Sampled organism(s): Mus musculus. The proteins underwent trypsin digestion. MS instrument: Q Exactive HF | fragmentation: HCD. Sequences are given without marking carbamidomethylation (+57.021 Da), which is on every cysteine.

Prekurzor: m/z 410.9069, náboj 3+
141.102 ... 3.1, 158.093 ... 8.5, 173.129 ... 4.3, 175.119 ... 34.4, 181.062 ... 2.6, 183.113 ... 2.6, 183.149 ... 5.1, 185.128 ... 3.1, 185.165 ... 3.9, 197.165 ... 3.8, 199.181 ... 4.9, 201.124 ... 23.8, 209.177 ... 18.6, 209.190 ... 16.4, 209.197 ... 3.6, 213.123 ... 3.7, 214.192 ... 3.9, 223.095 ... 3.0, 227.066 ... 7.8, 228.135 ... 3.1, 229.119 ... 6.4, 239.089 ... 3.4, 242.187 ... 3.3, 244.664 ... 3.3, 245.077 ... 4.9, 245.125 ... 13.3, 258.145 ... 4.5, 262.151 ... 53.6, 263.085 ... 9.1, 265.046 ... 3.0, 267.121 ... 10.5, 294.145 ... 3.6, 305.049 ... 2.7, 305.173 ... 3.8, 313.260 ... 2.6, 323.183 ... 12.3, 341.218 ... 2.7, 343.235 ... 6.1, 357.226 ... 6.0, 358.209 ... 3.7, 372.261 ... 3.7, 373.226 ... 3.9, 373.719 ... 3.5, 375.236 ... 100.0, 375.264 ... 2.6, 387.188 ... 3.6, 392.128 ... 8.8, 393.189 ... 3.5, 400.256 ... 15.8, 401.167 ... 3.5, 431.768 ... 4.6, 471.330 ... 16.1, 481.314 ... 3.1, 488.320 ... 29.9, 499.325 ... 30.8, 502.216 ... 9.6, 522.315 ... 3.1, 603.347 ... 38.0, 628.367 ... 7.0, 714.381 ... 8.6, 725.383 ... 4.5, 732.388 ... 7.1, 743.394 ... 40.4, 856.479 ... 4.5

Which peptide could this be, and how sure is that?
KITGVEDIISR (firm, 99%)

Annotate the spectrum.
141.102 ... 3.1 [?], 158.093 ... 8.5 [y1-NH3], 173.129 ... 4.3 [internal IS-CO], 175.119 ... 34.4 [y1], 181.062 ... 2.6 [?], 183.113 ... 2.6 [internal IS-H2O], 183.149 ... 5.1 [?], 185.128 ... 3.1 [?], 185.165 ... 3.9 [?], 197.165 ... 3.8 [?], 199.181 ... 4.9 [?], 201.124 ... 23.8 [internal IS], 209.177 ... 18.6 [?], 209.190 ... 16.4 [?], 209.197 ... 3.6 [?], 213.123 ... 3.7 [?], 214.192 ... 3.9 [a2], 223.095 ... 3.0 [?], 227.066 ... 7.8 [internal ED-H2O], 228.135 ... 3.1 [?], 229.119 ... 6.4 [internal VE], 239.089 ... 3.4 [?], 242.187 ... 3.3 [b2], 244.664 ... 3.3 [y4²⁺], 245.077 ... 4.9 [internal ED], 245.125 ... 13.3 [y2-NH3], 258.145 ... 4.5 [internal TGV], 262.151 ... 53.6 [y2], 263.085 ... 9.1 [?], 265.046 ... 3.0 [?], 267.121 ... 10.5 [?], 294.145 ... 3.6 [?], 305.049 ... 2.7 [?], 305.173 ... 3.8 [?], 313.260 ... 2.6 [?], 323.183 ... 12.3 [?], 341.218 ... 2.7 [?], 343.235 ... 6.1 [b3], 357.226 ... 6.0 [y3-H2O], 358.209 ... 3.7 [y3-NH3], 372.261 ... 3.7 [a4], 373.226 ... 3.9 [?], 373.719 ... 3.5 [?], 375.236 ... 100.0 [y3], 375.264 ... 2.6 [?], 387.188 ... 3.6 [internal TGVE], 392.128 ... 8.8 [?], 393.189 ... 3.5 [?], 400.256 ... 15.8 [b4], 401.167 ... 3.5 [internal GVED], 431.768 ... 4.6 [?], 471.330 ... 16.1 [a5], 481.314 ... 3.1 [b5-H2O], 488.320 ... 29.9 [y4], 499.325 ... 30.8 [b5], 502.216 ... 9.6 [?], 522.315 ... 3.1 [?], 603.347 ... 38.0 [y5], 628.367 ... 7.0 [b6], 714.381 ... 8.6 [y6-H2O], 725.383 ... 4.5 [b7-H2O], 732.388 ... 7.1 [y6], 743.394 ... 40.4 [b7], 856.479 ... 4.5 [b8]

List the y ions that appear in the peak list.
y1, y2, y3, y4, y5 and y6.